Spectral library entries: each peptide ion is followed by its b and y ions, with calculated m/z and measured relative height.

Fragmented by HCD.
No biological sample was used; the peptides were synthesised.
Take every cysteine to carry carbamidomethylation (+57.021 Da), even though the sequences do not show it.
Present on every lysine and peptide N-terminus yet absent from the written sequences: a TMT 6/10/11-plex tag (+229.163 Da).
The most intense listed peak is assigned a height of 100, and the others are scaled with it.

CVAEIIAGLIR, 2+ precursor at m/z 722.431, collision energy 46
175.119	57	y1
288.203	6	y2
390.201	53	b1
401.287	4	y3
458.309	7	y4
489.269	23	b2
529.346	8	y5
560.306	25	b3
642.430	7	y6
689.349	100	b4
755.514	14	y7
802.433	53	b5
884.556	4	y8
915.517	14	b6
955.594	12	y9
986.554	8	b7
1043.576	9	b8
1054.662	9	y10

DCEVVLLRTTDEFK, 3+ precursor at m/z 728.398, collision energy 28
345.197	11	b1
376.276	11	y1
523.344	15	y2
563.309	1	y7^2
607.842	11	b8^2
634.270	9	b3
652.387	54	y3
658.366	4	b9^2
676.393	4	y9^2
708.890	2	b10^2
733.339	7	b4
766.403	100	b11^2
767.414	38	y4
775.461	10	y11^2
830.924	11	b12^2
832.407	10	b5
868.461	5	y5
904.458	3	b13^2
919.998	8	y13^2
945.491	5	b6
969.509	7	y6
1058.575	2	b7

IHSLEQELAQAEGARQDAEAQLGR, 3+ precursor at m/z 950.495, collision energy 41
175.119	81	y1
232.140	13	y2
284.176	11	b3^2
340.718	9	b4^2
343.254	92	b1
345.224	13	y3
405.240	32	b5^2
430.217	7	y8^2
469.269	41	b6^2
473.283	14	y4
480.313	51	b2
533.790	60	b7^2
544.320	55	y5
567.345	38	b3
590.332	20	b8^2
636.326	24	y12^2
673.363	7	y6
680.429	16	b4
744.400	100	y7
809.472	29	b5
835.914	8	y16^2
859.427	16	y8
892.456	12	y17^2
937.530	8	b6
987.485	19	y9
1021.006	9	y19^2
1066.573	13	b7
1085.528	10	y20^2
1142.070	8	y21^2
1185.586	17	y22^2
1254.115	12	y23^2